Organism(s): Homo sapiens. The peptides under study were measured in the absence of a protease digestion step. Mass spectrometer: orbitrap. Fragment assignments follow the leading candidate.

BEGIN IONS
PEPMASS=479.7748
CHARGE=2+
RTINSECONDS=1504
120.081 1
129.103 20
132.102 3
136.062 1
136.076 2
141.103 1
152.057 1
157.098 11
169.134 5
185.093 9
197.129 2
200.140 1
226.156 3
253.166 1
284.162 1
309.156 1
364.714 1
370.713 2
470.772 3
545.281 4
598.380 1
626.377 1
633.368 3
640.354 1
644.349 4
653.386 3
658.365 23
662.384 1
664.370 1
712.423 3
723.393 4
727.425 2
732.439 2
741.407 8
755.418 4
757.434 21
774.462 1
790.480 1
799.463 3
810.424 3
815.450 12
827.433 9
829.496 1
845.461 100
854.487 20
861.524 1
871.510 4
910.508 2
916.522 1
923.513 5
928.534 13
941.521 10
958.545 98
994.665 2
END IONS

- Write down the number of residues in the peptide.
  Residue count: 9.

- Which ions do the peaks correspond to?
  y1	132.102
a2	157.098
b2	185.093
b3	284.162
b7^2+	370.713
prec-H2O^2+	470.772
b6	653.386
y6-NH3	658.365
b7-NH3	723.393
y7-NH3	757.434
y7	774.462
b8-NH3	810.424
y8-NH3	854.487
y8	871.510
prec	958.545

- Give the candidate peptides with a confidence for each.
  SPVGRRSSL
Confidence in the match: high, 99%